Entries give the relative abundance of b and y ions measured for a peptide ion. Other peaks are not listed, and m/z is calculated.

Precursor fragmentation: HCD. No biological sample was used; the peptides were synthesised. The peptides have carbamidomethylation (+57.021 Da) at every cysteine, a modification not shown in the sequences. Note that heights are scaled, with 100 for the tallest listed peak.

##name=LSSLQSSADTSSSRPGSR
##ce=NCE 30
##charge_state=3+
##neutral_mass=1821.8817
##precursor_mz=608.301
{855.406, 29} "y17++"
{811.890, 49} "y16++"
{768.374, 23} "y15++"
{711.832, 74} "y14++"
{647.803, 100} "y13++"
{604.287, 31} "y12++"
{560.771, 13} "y11++"
{529.298, 2} "b5"
{525.252, 10} "y10++"
{467.739, 18} "y9++"
{417.215, 2} "y8++"
{416.225, 6} "y4"
{401.239, 2} "b4"
{288.155, 7} "b3"
{201.123, 17} "b2"
{175.119, 3} "y1"

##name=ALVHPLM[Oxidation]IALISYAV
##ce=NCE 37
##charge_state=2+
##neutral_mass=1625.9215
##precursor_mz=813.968
{1275.749, 4} "b12"
{1188.717, 8} "b11"
{1075.633, 66} "b10"
{962.549, 100} "b9"
{891.512, 54} "b8"
{778.428, 63} "b7"
{638.378, 3} "b12++"
{631.393, 14} "b6"
{538.320, 6} "b10++"
{518.309, 3} "b5"
{481.778, 47} "b9++"
{446.260, 42} "b8++"
{421.256, 40} "b4"
{389.718, 55} "b7++"
{352.187, 3} "y3"
{189.123, 27} "y2"
{185.128, 11} "b2"
{118.086, 9} "y1"

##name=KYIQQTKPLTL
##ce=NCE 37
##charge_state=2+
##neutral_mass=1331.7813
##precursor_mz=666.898
{1204.694, 13} "y10"
{1100.646, 9} "b9"
{1041.630, 25} "y9"
{987.562, 8} "b8"
{928.546, 19} "y8"
{890.509, 60} "b7"
{800.488, 16} "y7"
{762.414, 53} "b6"
{672.429, 26} "y6"
{661.367, 32} "b5"
{601.351, 4} "b10++"
{571.381, 48} "y5"
{550.827, 8} "b9++"
{533.308, 22} "b4"
{494.285, 16} "b8++"
{443.286, 100} "y4"
{405.250, 48} "b3"
{346.234, 9} "y3"
{292.166, 57} "b2"
{233.150, 98} "y2"
{132.102, 20} "y1"